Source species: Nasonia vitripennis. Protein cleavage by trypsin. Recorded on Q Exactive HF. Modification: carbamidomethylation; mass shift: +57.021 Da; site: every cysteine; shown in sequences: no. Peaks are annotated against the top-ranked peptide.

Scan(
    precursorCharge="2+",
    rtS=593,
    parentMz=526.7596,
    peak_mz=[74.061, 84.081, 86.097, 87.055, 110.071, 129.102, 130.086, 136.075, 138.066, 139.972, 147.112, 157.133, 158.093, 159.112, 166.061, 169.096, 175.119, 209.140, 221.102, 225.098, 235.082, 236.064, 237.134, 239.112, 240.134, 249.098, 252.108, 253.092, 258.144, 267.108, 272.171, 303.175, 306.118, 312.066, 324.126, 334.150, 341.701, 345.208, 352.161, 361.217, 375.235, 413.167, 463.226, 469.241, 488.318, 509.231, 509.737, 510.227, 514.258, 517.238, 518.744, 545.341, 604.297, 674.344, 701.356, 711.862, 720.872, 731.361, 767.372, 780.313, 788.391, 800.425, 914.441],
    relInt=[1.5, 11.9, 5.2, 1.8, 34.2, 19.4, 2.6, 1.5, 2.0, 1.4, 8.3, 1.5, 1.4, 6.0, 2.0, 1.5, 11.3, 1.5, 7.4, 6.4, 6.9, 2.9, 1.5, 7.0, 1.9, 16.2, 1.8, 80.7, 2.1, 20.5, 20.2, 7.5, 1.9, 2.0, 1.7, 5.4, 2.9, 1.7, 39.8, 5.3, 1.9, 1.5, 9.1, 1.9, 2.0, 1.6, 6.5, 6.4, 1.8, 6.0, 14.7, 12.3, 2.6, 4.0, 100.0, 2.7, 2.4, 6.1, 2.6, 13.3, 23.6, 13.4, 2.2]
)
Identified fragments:
* 74.06 = immonium T
* 110.07 = immonium H
* 158.09 = y1-NH3
* 169.10 = int. PA
* 175.12 = y1
* 209.14 = int. HV-CO
* 225.10 = a2
* 235.08 = b2-H2O
* 237.13 = int. HV
* 253.09 = b2
* 303.18 = y2
* 334.15 = b3-H2O
* 352.16 = b3
* 469.24 = y8 2+
* 701.36 = y6
* 800.43 = y7
Candidates, best first: {"DHVPATEQR": "almost certain, 99%"}
PTMs: none; Chemical formula: C43H69N15O16; Mass error: -0.0 ppm; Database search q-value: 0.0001
Another precursor seems to contribute: EHGGPTDSVR (2+, m/z 527.75): b2 267.11, b3 324.13, y3 361.22, y6 674.34, y7 731.36, y8 788.39